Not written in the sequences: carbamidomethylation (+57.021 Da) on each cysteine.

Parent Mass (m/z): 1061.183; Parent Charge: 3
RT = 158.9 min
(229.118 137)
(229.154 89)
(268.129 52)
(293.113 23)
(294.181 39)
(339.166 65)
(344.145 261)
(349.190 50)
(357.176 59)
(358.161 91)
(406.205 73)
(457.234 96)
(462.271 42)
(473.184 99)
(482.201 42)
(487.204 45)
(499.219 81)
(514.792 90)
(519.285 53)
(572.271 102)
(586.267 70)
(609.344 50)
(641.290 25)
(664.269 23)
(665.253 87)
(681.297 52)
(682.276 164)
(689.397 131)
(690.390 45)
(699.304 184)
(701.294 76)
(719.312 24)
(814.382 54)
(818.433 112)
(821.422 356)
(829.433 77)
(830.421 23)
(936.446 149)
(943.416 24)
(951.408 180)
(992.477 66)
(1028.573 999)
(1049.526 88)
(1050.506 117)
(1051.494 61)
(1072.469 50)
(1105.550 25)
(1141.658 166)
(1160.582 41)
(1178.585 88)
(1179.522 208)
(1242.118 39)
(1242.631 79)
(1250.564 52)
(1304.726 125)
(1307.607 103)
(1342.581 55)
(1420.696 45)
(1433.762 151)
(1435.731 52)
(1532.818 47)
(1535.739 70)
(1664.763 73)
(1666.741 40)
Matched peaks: y(4) 406.205, y(5) +L 519.285, y(7) +GL 689.397, y(8) +E 818.433, y(10) +PI 1028.573, y(10)(2+) 514.792, y(11) +L 1141.658, y(12) +Y 1304.726, y(13) +E 1433.762, y(14) +V 1532.818, y(22)(2+) 1242.118, b(5) 499.219, b(7) +EA 699.304, b(10) +PPV 992.477, b(5)-17 482.201, b(7)-18 681.297, b(7)-17 682.276, int. VE 229.118, int. YE 293.113, int. PPV 294.181, int. EVE 358.161, int. PPVYD 572.271
Candidates:
1. NGNNVEAPPVYDSYEVEYLPIEGLLSSGR [fairly confident]
Chemical formula: C141H213N35O49 | Intensity explained: 47% | Backbone bonds with an ion: 12 of 28 | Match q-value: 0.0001 | Neutral mass: 3180.527 Da

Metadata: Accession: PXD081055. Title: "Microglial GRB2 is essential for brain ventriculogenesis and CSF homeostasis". Sample species: Mus musculus. Experimental condition: material: whole brain; genotype: microglia-specific Grb2 knockout (Cx3cr1-Cre Grb2 fl/fl); health: hydrocephalus. Protein digestion was performed with trypsin. Instrument: Q Exactive Plus, HCD.